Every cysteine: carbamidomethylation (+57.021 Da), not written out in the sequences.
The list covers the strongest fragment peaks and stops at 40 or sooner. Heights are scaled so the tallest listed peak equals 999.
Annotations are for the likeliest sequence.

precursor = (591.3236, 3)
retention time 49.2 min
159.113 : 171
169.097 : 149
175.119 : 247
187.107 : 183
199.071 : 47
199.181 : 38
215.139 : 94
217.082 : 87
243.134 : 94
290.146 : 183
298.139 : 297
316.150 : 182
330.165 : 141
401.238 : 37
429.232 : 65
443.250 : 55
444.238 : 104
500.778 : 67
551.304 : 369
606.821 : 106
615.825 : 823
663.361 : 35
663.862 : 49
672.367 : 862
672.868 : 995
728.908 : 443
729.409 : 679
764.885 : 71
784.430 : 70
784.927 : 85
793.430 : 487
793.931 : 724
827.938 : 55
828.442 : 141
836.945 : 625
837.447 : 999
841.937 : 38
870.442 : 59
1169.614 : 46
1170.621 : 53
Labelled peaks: 837.447: y14++ isotope; 672.868: y11++ isotope; 672.367: y11++; 615.825: y10++; 793.931: y13++ isotope; 729.409: y12++ isotope; 836.945: y14++; 793.430: y13++; 728.908: y12++; 551.304: y9++; 298.139: b3-H2O; 175.119: y1; 187.107: b2; 290.146: y2; 316.150: b3; 159.113: a2; 169.097: b2-H2O; 330.165: SEL internal; 606.821: y10-H2O++; 444.238: y7++; 215.139: TL internal; 243.134: EL internal; 217.082: SE internal; 784.927: y13-H2O++ isotope; 784.430: y13-H2O++; 500.778: y8++; 429.232: b4; 870.442: y7-NH3; 827.938: y14-H2O++; 443.250: SELL internal; 663.862: y11-H2O++ isotope; 199.071: SE-H2O internal; 401.238: a4; 663.361: y11-H2O++
Proposed peptides:
#1 VSELLETLAQLREDR [confident, 99%]
Mass error: +0.8 ppm | Explained intensity: 96% | Species: Homo sapiens | Observed mass: 1770.949 Da | Stretches of unproven order: A9-E13

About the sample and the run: Species sampled: Homo sapiens. Fragmentation type: HCD.